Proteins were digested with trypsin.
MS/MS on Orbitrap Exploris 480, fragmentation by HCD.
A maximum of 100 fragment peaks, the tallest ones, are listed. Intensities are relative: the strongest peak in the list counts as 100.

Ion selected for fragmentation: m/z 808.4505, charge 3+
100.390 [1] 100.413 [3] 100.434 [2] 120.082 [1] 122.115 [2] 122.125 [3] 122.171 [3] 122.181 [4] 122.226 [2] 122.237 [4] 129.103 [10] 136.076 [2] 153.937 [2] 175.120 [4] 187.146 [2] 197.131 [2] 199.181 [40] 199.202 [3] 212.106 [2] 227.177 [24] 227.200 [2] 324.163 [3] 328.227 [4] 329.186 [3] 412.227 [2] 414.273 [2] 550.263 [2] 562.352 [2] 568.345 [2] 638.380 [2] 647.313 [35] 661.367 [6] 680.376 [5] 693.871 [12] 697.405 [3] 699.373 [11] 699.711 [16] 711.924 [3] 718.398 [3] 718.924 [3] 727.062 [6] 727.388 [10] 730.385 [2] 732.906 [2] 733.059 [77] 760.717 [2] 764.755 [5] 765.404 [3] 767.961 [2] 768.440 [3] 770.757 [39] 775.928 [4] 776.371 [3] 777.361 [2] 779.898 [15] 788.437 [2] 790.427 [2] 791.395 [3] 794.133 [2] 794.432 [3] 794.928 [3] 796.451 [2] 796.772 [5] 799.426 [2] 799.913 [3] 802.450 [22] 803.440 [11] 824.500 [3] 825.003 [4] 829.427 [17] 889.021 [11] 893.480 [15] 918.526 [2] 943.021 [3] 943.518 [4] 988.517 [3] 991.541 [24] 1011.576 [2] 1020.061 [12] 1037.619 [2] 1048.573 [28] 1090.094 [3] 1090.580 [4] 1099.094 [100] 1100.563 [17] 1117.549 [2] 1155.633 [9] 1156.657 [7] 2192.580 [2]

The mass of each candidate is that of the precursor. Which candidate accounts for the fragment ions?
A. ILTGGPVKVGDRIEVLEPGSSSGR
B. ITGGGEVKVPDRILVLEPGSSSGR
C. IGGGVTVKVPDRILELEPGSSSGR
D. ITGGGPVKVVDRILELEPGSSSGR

Candidate A: ILTGGPVKVGDRIEVLEPGSSSGR.

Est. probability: 0.99
Fragment annotation: 175.120 is y1 | 550.263 is y6 | 647.313 is y7 | 324.163 is y7^2+ | 776.371 is y8 | 988.517 is y10 | 1117.549 is y11 | 693.871 is y13^2+ | 779.898 is y15^2+ | 829.427 is y16^2+ | 893.480 is y17^2+ | 943.021 is y18^2+ | 991.541 is y19^2+ | 1020.061 is y20^2+ | 1048.573 is y21^2+ | 1099.094 is y22^2+ | 733.059 is y22^3+ | 1155.633 is y23^2+ | 770.757 is y23^3+ | 227.177 is b2 | 328.227 is b3 | 638.380 is b7 | 1037.619 is b11 | 767.961 is b15^2+ | 824.500 is b16^2+ | 889.021 is b17^2+ | 1090.094 is y22-H2O^2+ | 1090.580 is y22-NH3^2+ | 199.181 is a2 | 802.450 is parent-H2O^3+ | 197.131 is int. PV | 212.106 is int. GGP | 329.186 is int. LTGG | 825.003 is b16^2+ M+1 | 943.518 is y18^2+ M+1